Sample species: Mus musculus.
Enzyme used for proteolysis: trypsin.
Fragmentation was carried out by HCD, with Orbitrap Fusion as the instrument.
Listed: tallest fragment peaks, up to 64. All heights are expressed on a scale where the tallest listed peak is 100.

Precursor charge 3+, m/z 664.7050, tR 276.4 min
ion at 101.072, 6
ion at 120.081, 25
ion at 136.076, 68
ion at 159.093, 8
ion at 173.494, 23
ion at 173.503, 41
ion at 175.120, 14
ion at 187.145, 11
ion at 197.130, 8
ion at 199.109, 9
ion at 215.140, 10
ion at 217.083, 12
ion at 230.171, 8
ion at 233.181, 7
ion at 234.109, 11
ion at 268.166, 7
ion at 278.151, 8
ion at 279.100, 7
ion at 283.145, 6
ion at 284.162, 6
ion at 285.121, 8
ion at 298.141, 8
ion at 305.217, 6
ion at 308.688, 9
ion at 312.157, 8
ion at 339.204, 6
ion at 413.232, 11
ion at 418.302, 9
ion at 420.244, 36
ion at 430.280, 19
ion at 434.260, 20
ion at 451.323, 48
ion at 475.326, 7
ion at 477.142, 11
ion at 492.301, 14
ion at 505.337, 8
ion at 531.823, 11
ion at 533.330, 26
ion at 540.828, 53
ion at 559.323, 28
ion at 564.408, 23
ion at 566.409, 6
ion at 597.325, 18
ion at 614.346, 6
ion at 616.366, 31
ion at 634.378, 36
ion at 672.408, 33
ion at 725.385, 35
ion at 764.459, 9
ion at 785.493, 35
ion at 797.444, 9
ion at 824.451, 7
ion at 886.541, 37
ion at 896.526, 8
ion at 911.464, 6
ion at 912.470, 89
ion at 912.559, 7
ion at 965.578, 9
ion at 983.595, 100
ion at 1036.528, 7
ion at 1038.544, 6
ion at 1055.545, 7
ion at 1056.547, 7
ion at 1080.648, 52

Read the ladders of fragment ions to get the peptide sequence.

Precursor m/z 664.7050, charge 3+, neutral mass 1991.093 Da.

y series (read from the C-terminus; start 19.018, water plus a proton):
y1 175.120: +156.102 = R
y ion 430.280: +255.160 = possibly R + V
y ion 559.323: +129.043 = E
y ion 672.408: +113.085 = L/I
y ion 785.493: +113.085 = L/I
y ion 886.541: +101.048 = T
y ion 983.595: +97.054 = P
y ion 1080.648: +97.053 = P
Going from the last y ion to the whole peptide (MH+): 911.45 = an unassigned stretch

b ladder, starting at 1.007 for a proton, read from the N-terminus:
b1 420.244: +419.237 = D with the terminal +304.21
b2 533.330: +113.086 = L/I
b3 634.378: +101.048 = T
b4 797.444: +163.066 = Y
b5 912.470: +115.026 = D

Together the steps give [TMTpro]-DLTYDPPTLLE<255.160>R, with each open stretch written as its mass. I and L are not distinguished.

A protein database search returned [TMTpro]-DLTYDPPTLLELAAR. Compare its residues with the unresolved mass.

255.160 = LAA (calculated 255.158)
Peptide mass: 1991.090 Da (calculated).

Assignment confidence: firm, 99%
What each peak is:
  983.595 y9
  912.470 b5
  136.076 immonium Y
  540.828 y10^2
  1080.648 y10
  886.541 y8
  634.378 b3
  420.244 b1
  785.493 y7
  672.408 y6
  616.366 b3-H2O
  559.323 y5
  533.330 b2
  430.280 y4
  492.301 y9^2
  175.120 y1
  187.145 int. LT-CO
  531.823 y10-H2O^2
  215.140 int. LT
  797.444 b4
  965.578 y9-H2O
  199.109 int. PT
  197.130 int. LT-H2O
  505.337 a2
  279.100 int. YD
  305.217 whole tag